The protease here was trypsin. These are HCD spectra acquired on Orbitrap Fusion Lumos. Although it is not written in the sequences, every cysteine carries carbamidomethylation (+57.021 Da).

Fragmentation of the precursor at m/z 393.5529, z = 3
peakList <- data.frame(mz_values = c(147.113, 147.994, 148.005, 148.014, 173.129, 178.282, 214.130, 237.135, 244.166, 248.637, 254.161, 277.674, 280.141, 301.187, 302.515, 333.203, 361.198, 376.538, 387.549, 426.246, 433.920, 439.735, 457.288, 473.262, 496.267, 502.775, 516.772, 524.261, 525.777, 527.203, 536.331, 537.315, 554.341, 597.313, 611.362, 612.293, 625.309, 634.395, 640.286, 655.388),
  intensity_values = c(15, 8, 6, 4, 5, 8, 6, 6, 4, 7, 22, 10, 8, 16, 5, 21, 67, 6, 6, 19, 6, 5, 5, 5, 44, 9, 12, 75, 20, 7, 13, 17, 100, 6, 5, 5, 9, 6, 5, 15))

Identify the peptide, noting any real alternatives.
RGFYTPRPGK
Estimated confidence: 99%

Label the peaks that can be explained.
147.113: y(1); 214.130: b(2); 254.161: internal-PR; 277.674: y(5)(2+); 301.187: y(3); 333.203: a(3); 361.198: b(3); 387.549: precursor-18(3+); 439.735: b(7)(2+); 457.288: y(4); 496.267: a(4); 502.775: y(9)-18(2+); 516.772: b(9)(2+); 524.261: b(4); 537.315: y(5)-17; 554.341: y(5); 597.313: a(5); 625.309: b(5); 655.388: y(6)

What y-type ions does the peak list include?
y1, y3, y4, y5 and y6.

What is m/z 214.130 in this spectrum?
The peak at m/z 214.130 is b(2): the first 2 residues (RG), charge 1+.

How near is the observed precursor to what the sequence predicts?
The error is +1.1 ppm relative to the theoretical m/z of 393.5525.

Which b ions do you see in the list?
b2, b3, b4, b5, b7 and b9.